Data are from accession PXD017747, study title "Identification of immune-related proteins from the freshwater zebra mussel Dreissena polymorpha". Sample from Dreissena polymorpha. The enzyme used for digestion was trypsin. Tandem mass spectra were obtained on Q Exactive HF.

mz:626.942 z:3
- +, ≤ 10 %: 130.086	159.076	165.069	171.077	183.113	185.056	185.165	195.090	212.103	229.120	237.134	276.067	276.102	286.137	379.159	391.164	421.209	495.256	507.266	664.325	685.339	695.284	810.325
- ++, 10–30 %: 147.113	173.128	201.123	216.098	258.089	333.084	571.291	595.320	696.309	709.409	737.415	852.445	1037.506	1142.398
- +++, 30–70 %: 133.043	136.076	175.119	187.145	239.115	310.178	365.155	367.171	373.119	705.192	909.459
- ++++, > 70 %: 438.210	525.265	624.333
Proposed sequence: THQAPC[Carbamidomethyl]DC[Carbamidomethyl]GDIVSQYK
Probability correct: 0.99
Mods: carbamidomethylation on C6 and carbamidomethylation on C8; Chemical formula: C77H119N23O28S2; Explained intensity: 74%; Bond coverage: 12 of 15; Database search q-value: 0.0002; Source protein: Fibrinogen C-terminal domain-containing protein (DPMN_184616, A0A9D4I6J8); Location: 61-76; Organism: Dreissena polymorpha; Observed mass: 1877.804 Da
Assignments: 130.086 -> y1-NH3+; 133.043 -> imm C(cam); 136.076 -> imm Y; 147.113 -> y1+; 201.123 -> int. DI-CO; 216.098 -> int. SQ; 229.120 -> int. DI; 239.115 -> b2+; 258.089 -> int. PC[Carbamidomethyl]; 276.067 -> int. C[Carbamidomethyl]D; 286.137 -> int. GDI; 310.178 -> y2+; 333.084 -> int. DC[Carbamidomethyl]G; 367.171 -> b3+; 373.119 -> int. PC[Carbamidomethyl]D; 379.159 -> int. SQY; 421.209 -> y3-NH3+; 438.210 -> b4+; 525.265 -> y4+; 624.333 -> y5+; 695.284 -> b6+; 705.192 -> int. PC[Carbamidomethyl]DC[Carbamidomethyl]GD; 737.415 -> y6+; 810.325 -> b7+; 852.445 -> y7+; 909.459 -> y8+; 1142.398 -> b10+